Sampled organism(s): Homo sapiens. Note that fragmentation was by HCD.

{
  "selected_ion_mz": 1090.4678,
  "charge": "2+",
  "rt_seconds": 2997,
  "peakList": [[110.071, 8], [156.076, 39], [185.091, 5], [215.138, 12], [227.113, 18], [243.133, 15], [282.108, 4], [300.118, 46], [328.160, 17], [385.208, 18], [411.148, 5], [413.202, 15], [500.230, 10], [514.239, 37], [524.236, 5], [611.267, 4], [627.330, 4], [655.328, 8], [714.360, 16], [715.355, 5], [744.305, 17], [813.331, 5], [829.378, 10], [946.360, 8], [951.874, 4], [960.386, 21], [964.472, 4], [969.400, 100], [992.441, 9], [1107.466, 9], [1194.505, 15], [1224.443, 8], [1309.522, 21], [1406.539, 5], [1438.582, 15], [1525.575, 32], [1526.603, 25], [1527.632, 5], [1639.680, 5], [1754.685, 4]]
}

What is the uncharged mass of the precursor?
The m/z less the proton mass (1.00728), all multiplied by 2, is 2178.921 Da.

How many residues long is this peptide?
It has 19 residues.

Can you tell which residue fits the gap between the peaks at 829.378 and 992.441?
For a gap of 163.063, the match is tyrosine (Y), with residue mass 163.063.

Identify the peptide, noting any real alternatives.
  LEPSDLSEDSDYDSIWTAH (confident, 99%)

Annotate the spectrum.
110.07 -> imm. H; 156.08 -> y1; 185.09 -> internal PS; 215.14 -> a2; 227.11 -> y2; 243.13 -> b2; 282.11 -> internal PSD-H2O; 300.12 -> internal PSD; 328.16 -> y3; 413.20 -> internal PSDL; 500.23 -> internal PSDLS; 514.24 -> y4; 524.24 -> b5-H2O; 627.33 -> y5; 655.33 -> b6; 714.36 -> y6; 829.38 -> y7; 960.39 -> y17-H2O++; 969.40 -> y17++; 992.44 -> y8; 1107.47 -> y9; 1194.51 -> y10; 1309.52 -> y11; 1438.58 -> y12

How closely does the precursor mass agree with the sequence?
Using the theoretical m/z of 1090.4687, one obtains an error of -0.9 ppm.

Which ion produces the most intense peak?
The identity of the m/z 969.400 peak is y17++: the last 17 residues (PSDLSEDSDYDSIWTAH), charge 2+.

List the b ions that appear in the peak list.
b2 and b6.